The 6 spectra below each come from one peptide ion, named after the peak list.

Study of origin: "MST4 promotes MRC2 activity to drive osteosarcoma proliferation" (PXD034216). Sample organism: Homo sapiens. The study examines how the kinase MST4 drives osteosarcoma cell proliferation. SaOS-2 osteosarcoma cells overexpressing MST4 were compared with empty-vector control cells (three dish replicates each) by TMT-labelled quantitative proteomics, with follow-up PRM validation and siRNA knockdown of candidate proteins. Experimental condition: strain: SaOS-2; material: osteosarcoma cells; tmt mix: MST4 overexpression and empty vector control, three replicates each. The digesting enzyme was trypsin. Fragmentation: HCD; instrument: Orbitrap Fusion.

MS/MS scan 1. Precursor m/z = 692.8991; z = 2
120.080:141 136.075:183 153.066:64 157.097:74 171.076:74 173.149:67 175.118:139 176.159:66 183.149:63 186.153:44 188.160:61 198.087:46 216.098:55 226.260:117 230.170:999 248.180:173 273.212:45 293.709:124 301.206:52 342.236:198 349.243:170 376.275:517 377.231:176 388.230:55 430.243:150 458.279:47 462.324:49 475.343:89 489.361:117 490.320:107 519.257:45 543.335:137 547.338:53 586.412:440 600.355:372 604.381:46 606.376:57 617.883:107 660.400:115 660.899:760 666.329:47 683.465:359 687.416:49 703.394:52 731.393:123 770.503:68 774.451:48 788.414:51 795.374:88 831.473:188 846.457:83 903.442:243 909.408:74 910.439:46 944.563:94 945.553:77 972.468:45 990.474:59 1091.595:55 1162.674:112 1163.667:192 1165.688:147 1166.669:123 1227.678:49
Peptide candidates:
  (tmt)-FLGSM(ox)EVK(tmt) | 90%
Explained peaks: 120.080 -> immonium F, 230.170 -> tag ion, 349.243 -> a1, 376.275 -> y1, 377.231 -> b1, 462.324 -> a2, 475.343 -> y2, 490.320 -> b2, 547.338 -> b3, 604.381 -> y3, 660.899 -> p-CH4SO^2, 687.416 -> y4-CH4SO, 774.451 -> y5-CH4SO, 831.473 -> y6-CH4SO, 910.439 -> b6

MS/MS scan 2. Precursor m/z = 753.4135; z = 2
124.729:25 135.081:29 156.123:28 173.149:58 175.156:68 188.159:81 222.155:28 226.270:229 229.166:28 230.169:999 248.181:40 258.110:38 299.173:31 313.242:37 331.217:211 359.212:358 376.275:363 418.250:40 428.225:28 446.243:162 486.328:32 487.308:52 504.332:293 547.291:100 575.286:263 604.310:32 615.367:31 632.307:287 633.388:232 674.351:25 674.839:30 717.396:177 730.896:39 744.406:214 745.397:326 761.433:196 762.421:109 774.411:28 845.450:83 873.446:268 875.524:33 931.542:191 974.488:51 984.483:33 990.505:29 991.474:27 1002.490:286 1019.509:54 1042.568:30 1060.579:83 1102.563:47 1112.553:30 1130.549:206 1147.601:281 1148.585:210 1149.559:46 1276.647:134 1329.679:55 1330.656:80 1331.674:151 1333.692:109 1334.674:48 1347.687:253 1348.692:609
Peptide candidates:
  (tmt)-ESEGLQEQK(tmt) | 99%
Explained peaks: 230.169 -> tag ion, 258.110 -> int QE, 299.173 -> int GLQ, 331.217 -> a1, 359.212 -> b1, 376.275 -> y1, 418.250 -> a2, 446.243 -> b2, 487.308 -> y2-NH3, 504.332 -> y2, 547.291 -> a3, 575.286 -> b3, 604.310 -> a4, 615.367 -> y3-H2O, 632.307 -> b4, 717.396 -> a5, 744.406 -> p-H2O^2, 745.397 -> b5, 761.433 -> y4, 845.450 -> a6, 873.446 -> b6, 931.542 -> y6, 984.483 -> b7-H2O, 1002.490 -> b7, 1042.568 -> y7-H2O, 1060.579 -> y7, 1130.549 -> b8

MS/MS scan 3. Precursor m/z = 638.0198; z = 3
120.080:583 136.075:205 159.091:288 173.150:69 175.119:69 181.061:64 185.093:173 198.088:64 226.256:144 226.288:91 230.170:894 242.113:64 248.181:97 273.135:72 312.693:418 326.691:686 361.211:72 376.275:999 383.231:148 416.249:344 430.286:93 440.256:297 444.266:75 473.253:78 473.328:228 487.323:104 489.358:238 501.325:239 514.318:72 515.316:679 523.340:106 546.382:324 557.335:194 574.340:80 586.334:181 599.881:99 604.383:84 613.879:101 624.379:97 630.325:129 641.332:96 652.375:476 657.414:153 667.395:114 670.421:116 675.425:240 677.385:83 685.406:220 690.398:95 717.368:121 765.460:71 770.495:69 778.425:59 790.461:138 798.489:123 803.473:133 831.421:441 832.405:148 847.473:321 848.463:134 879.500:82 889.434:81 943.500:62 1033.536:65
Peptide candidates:
  (tmt)-WVHLNWGDEGLK(tmt) | 99%
Explained peaks: 159.091 -> immonium W, 230.170 -> tag ion, 326.691 -> b3^2, 376.275 -> y1, 383.231 -> b4^2, 416.249 -> b1, 440.256 -> b5^2, 487.323 -> a2, 489.358 -> y2, 515.316 -> b2, 546.382 -> y3, 624.379 -> a3, 652.375 -> b3, 657.414 -> y4-H2O, 675.425 -> y4, 765.460 -> b4, 790.461 -> y5, 847.473 -> y6, 879.500 -> b5, 1033.536 -> y7

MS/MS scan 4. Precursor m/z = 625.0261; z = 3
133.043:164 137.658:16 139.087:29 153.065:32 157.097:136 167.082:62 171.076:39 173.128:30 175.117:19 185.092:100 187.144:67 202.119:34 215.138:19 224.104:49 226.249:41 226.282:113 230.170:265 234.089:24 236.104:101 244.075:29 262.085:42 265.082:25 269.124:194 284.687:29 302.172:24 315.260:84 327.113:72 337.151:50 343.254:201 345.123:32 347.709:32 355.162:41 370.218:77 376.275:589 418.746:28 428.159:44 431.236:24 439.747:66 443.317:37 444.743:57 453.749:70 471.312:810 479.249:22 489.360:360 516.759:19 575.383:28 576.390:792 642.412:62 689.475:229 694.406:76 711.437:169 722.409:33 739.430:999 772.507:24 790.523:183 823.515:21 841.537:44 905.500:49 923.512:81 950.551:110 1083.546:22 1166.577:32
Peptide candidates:
  (tmt)-IQPGNPSC(cam)TLSLK(tmt) | 99%
Explained peaks: 133.043 -> immonium C(cam), 157.097 -> int PS-CO, 167.082 -> int PS-H2O, 185.092 -> int PS, 187.144 -> int TL-CO, 215.138 -> int TL, 230.170 -> tag ion, 234.089 -> int C(cam)T-CO, 244.075 -> int C(cam)T-H2O, 262.085 -> int C(cam)T, 269.124 -> int PGN, 302.172 -> int TLS, 315.260 -> a1, 327.113 -> int PSC(cam)-H2O, 343.254 -> b1, 345.123 -> int PSC(cam), 376.275 -> y1, 443.317 -> a2, 471.312 -> b2, 489.360 -> y2, 576.390 -> y3, 689.475 -> y4, 711.437 -> a5, 722.409 -> b5-NH3, 739.430 -> b5, 772.507 -> y5-H2O, 790.523 -> y5, 905.500 -> b7-H2O, 923.512 -> b7, 950.551 -> y6, 1083.546 -> b8, 1166.577 -> b9-H2O

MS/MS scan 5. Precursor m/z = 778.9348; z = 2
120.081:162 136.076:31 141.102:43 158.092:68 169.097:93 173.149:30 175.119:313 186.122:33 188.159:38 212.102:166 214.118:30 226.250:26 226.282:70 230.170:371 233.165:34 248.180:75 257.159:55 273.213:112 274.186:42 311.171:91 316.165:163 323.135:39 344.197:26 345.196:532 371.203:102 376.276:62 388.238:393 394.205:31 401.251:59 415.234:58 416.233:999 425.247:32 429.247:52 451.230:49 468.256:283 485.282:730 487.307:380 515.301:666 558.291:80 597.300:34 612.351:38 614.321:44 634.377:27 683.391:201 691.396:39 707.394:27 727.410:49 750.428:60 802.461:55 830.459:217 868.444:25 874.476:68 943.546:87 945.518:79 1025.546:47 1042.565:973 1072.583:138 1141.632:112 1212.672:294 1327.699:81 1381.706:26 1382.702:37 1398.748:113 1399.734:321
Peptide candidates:
  (tmt)-DAVPAFIEPNVR | 99%
Explained peaks: 120.081 -> immonium F, 141.102 -> int PA-CO, 158.092 -> y1-NH3, 169.097 -> int PA, 175.119 -> y1, 186.122 -> int NV-CO, 212.102 -> int PN, 214.118 -> int NV, 230.170 -> tag ion, 257.159 -> y2-NH3, 274.186 -> y2, 311.171 -> int PNV, 316.165 -> int PAF, 345.196 -> b1, 371.203 -> y3-NH3, 388.238 -> a2, 415.234 -> int VPAF, 416.233 -> b2, 429.247 -> int PAFI, 468.256 -> y4-NH3, 485.282 -> y4, 487.307 -> a3, 515.301 -> b3, 558.291 -> int PAFIE, 597.300 -> y5-NH3, 612.351 -> b4, 614.321 -> y5, 683.391 -> b5, 727.410 -> y6, 802.461 -> a6, 830.459 -> b6, 874.476 -> y7, 943.546 -> b7, 945.518 -> y8, 1025.546 -> y9-NH3, 1042.565 -> y9, 1072.583 -> b8, 1141.632 -> y10, 1212.672 -> y11

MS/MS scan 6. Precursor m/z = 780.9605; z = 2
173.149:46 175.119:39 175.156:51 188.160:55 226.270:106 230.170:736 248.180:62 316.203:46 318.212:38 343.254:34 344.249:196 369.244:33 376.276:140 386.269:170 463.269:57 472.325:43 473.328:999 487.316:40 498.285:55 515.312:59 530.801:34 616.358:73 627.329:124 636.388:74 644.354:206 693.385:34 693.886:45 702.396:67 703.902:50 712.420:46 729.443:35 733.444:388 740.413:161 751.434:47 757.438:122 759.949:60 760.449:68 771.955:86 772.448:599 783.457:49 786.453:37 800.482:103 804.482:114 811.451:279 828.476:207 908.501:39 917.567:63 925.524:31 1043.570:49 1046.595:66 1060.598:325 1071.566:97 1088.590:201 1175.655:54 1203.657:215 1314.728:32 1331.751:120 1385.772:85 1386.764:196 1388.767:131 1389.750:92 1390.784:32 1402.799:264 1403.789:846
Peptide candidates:
  (tmt)-REELAPYPK(tmt) | 99%
Explained peaks: 230.170 -> tag ion, 376.276 -> y1, 386.269 -> b1, 463.269 -> b6^2, 473.328 -> y2, 487.316 -> a2, 498.285 -> b2-NH3, 515.312 -> b2, 616.358 -> a3, 627.329 -> b3-NH3, 636.388 -> y3, 644.354 -> b3, 729.443 -> a4, 733.444 -> y4, 740.413 -> b4-NH3, 757.438 -> b4, 771.955 -> p-H2O^2, 772.448 -> p-NH3^2, 800.482 -> a5, 804.482 -> y5, 811.451 -> b5-NH3, 828.476 -> b5, 908.501 -> b6-NH3, 917.567 -> y6, 925.524 -> b6, 1046.595 -> y7, 1060.598 -> a7, 1071.566 -> b7-NH3, 1088.590 -> b7, 1175.655 -> y8